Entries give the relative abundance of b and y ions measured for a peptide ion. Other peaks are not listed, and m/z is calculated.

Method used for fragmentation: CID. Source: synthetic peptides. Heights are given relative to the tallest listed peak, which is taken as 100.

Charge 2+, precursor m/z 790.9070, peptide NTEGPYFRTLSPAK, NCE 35
* 1434.701(14) (b13)
* 1365.716(7) (y12)
* 1363.664(1) (b12)
* 1266.611(54) (b11)
* 1236.674(25) (y11)
* 1179.579(35) (b10)
* 1082.599(3) (y9)
* 1066.495(5) (b9)
* 965.448(6) (b8)
* 919.536(8) (y8)
* 772.468(19) (y7)
* 733.886(16) (y13(2+))
* 717.854(3) (b13(2+))
* 683.362(31) (y12(2+))
* 662.278(2) (b6)
* 618.840(100) (y11(2+))
* 616.366(6) (y6)
* 590.330(7) (y10(2+))
* 515.319(2) (y5)
* 402.162(15) (b4)
* 345.140(1) (b3)
* 315.203(27) (y3)

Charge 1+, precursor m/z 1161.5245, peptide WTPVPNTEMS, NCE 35
* 1056.482(15) (b9)
* 975.445(3) (y9)
* 925.441(5) (b8)
* 874.398(100) (y8)
* 796.399(2) (b7)
* 678.276(97) (y6)

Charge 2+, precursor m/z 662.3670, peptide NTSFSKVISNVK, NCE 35
* 1177.621(20) (b11)
* 1078.553(8) (b10)
* 964.510(16) (b9)
* 877.478(57) (b8)
* 787.504(2) (y7)
* 764.394(27) (b7)
* 605.346(54) (y11(2+))
* 589.314(4) (b11(2+))
* 560.340(58) (y5)
* 554.822(3) (y10(2+))
* 539.780(4) (b10(2+))
* 511.306(4) (y9(2+))
* 482.759(1) (b9(2+))
* 447.256(100) (y4)
* 437.771(1) (y8(2+))
* 394.255(1) (y7(2+))
* 360.224(20) (y3)
* 330.208(2) (y6(2+))
* 246.181(8) (y2)

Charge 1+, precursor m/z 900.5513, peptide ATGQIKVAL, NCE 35
* 829.514(1) (y8)
* 769.457(60) (b8)
* 728.466(3) (y7)
* 698.420(100) (b7)
* 671.445(2) (y6)
* 599.351(10) (b6)
* 543.386(3) (y5)
* 471.256(16) (b5)
* 430.302(8) (y4)
* 358.172(3) (b4)

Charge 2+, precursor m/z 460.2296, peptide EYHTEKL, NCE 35
* 790.409(5) (y6)
* 788.357(40) (b6)
* 660.262(20) (b5)
* 627.346(77) (y5)
* 531.220(7) (b4)
* 490.287(74) (y4)
* 430.172(41) (b3)
* 395.708(76) (y6(2+))
* 394.682(96) (b6(2+))
* 389.239(22) (y3)
* 330.635(5) (b5(2+))
* 314.177(100) (y5(2+))
* 293.113(14) (b2)
* 266.114(5) (b4(2+))
* 260.197(32) (y2)
* 132.102(5) (y1)

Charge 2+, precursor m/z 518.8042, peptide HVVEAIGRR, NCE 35
* 899.542(6) (y8)
* 862.489(22) (b8)
* 800.474(25) (y7)
* 706.388(3) (b7)
* 701.405(12) (y6)
* 649.367(2) (b6)
* 572.363(16) (y5)
* 536.283(7) (b5)
* 501.326(100) (y4)
* 465.246(20) (b4)
* 450.275(19) (y8(2+))
* 431.748(19) (b8(2+))
* 400.741(17) (y7(2+))
* 388.242(2) (y3)
* 336.203(8) (b3)
* 325.187(1) (b6(2+))
* 237.135(22) (b2)
* 175.119(12) (y1)

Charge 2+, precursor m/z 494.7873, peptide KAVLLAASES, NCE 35
* 883.525(54) (b9)
* 789.435(3) (y8)
* 754.482(24) (b8)
* 690.367(16) (y7)
* 667.450(73) (b7)
* 596.413(42) (b6)
* 577.283(17) (y6)
* 525.376(100) (b5)
* 464.199(68) (y5)
* 442.266(38) (b9(2+))
* 412.292(22) (b4)
* 393.162(22) (y4)
* 377.745(3) (b8(2+))
* 334.229(9) (b7(2+))
* 322.124(42) (y3)
* 299.208(10) (b3)
* 235.092(6) (y2)
* 200.139(2) (b2)

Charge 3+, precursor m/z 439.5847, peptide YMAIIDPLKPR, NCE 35
* 577.342(8) (y10(2+))
* 523.291(2) (b9(2+))
* 511.821(100) (y9(2+))
* 476.303(11) (y8(2+))
* 419.761(8) (y7(2+))
* 366.148(3) (b3)
* 305.705(4) (y5(2+))
* 295.111(11) (b2)
* 136.589(1) (y2(2+))

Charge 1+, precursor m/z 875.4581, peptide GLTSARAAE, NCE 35
* 818.437(9) (y8)
* 728.405(100) (b8)
* 705.353(10) (y7)
* 657.368(30) (b7)
* 604.305(21) (y6)
* 586.331(88) (b6)
* 517.273(16) (y5)
* 446.236(9) (y4)
* 430.230(11) (b5)
* 272.160(3) (b3)

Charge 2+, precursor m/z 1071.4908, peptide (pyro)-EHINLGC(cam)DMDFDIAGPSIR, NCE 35
* 1967.863(5) (b18)
* 1893.883(2) (y17)
* 1854.779(1) (b17)
* 1780.799(24) (y16)
* 1670.694(11) (b15)
* 1666.756(20) (y15)
* 1613.672(42) (b14)
* 1553.672(100) (y14)
* 1542.635(34) (b13)
* 1496.651(20) (y13)
* 1429.551(38) (b12)
* 1336.620(31) (y12)
* 1314.524(16) (b11)
* 1221.593(33) (y11)
* 1167.456(29) (b10)
* 1090.553(34) (y10)
* 1052.429(13) (b9)
* 1015.975(11) (y18(2+))
* 984.435(9) (b18(2+))
* 975.526(47) (y9)
* 947.445(9) (y17(2+))
* 927.893(5) (b17(2+))
* 921.388(31) (b8)
* 890.903(5) (y16(2+))
* 884.377(4) (b16(2+))
* 835.851(2) (b15(2+))
* 833.882(3) (y15(2+))
* 828.457(33) (y8)
* 807.340(10) (b14(2+))
* 806.361(12) (b7)
* 777.340(5) (y14(2+))
* 771.821(17) (b13(2+))
* 748.829(4) (y13(2+))
* 715.279(7) (b12(2+))
* 713.430(57) (y7)
* 668.814(3) (y12(2+))
* 657.766(2) (b11(2+))
* 646.331(18) (b6)
* 611.300(3) (y11(2+))
* 600.346(56) (y6)
* 589.309(33) (b5)
* 584.232(3) (b10(2+))
* 545.780(3) (y10(2+))
* 529.309(51) (y5)
* 526.718(5) (b9(2+))
* 488.267(2) (y9(2+))
* 476.225(40) (b4)
* 472.288(13) (y4)
* 375.235(2) (y3)
* 362.182(10) (b3)

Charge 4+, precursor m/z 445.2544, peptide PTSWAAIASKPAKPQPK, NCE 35
* 765.462(6) (y7)
* 727.377(2) (b7)
* 655.367(2) (b13(2+))
* 653.896(8) (y13(2+))
* 618.377(20) (y12(2+))
* 614.293(20) (b6)
* 597.372(2) (y5)
* 582.859(32) (y11(2+))
* 560.986(13) (y16(3+))
* 555.801(3) (b11(2+))
* 544.635(6) (b16(3+))
* 543.256(13) (b5)
* 527.303(31) (y15(3+))
* 526.317(100) (y10(2+))
* 512.284(3) (b15(3+))
* 507.274(2) (b10(2+))
* 498.293(3) (y14(3+))
* 490.798(11) (y9(2+))
* 472.219(1) (b4)
* 469.277(5) (y4)
* 436.266(12) (y13(3+))
* 412.587(12) (y12(3+))
* 388.908(27) (y11(3+))
* 383.235(7) (y7(2+))
* 351.213(8) (y10(3+))
* 244.166(2) (y2)
* 235.142(2) (y4(2+))
* 199.108(2) (b2)

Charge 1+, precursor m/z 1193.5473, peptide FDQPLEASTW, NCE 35
* 1046.479(3) (y9)
* 989.457(76) (b9)
* 931.452(20) (y8)
* 888.410(50) (b8)
* 803.393(89) (y7)
* 801.378(100) (b7)
* 730.341(37) (b6)
* 706.341(2) (y6)
* 601.298(20) (b5)
* 593.257(8) (y5)
* 464.214(2) (y4)
* 393.177(1) (y3)
* 391.161(3) (b3)